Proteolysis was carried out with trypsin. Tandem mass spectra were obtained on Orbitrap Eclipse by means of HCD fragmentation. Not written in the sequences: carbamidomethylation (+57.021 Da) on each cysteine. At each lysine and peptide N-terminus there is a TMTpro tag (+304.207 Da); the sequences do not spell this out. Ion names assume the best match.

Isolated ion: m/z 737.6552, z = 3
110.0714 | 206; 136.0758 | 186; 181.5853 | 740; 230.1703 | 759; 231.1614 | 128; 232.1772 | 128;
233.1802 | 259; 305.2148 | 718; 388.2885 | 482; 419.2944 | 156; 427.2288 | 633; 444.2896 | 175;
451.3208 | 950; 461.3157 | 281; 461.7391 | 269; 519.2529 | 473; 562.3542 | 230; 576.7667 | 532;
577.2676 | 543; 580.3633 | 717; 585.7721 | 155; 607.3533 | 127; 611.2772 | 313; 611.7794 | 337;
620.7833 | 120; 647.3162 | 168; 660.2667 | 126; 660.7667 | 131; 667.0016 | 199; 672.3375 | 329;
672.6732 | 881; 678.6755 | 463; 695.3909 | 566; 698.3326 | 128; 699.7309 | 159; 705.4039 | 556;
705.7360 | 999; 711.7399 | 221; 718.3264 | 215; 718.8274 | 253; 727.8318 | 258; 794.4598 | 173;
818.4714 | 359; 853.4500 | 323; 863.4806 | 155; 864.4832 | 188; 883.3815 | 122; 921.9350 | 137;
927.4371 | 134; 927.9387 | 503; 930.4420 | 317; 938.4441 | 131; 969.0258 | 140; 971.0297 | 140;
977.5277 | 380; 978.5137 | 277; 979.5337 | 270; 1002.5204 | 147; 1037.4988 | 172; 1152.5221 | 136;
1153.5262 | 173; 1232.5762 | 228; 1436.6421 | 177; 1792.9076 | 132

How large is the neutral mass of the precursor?
Mass (neutral) 2209.944 Da, computed as (m/z − 1.00728) × 3.

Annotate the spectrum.
imm Y = 136.0758 | b1++ = 231.1614 | whole tag = 305.2148 | b4++ = 427.2288 | y1 = 451.3208 | b1 = 461.3157 | b5-H3PO4++ = 461.7391 | b6-H3PO4++ = 519.2529 | y2-H2O = 562.3542 | b7-H3PO4++ = 576.7667 | b7-H3PO4++ 13C = 577.2676 | y2 = 580.3633 | b2-NH3 = 607.3533 | b8-H3PO4++ = 660.2667 | b8-H3PO4++ 13C = 660.7667 | y3 = 695.3909 | y4 = 794.4598 | b4 = 853.4500 | y5-H3PO4 = 863.4806 | y6-H3PO4 = 978.5137 | b6-H3PO4 = 1037.4988 | b7-H3PO4 = 1152.5221 | b7-H3PO4 13C = 1153.5262

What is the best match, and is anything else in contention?
RYNDS[Phospho]DDS[Phospho]VDEK (secure, 99%)

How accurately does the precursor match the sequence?
Against the calculated m/z of 737.6548, the error is +0.5 ppm.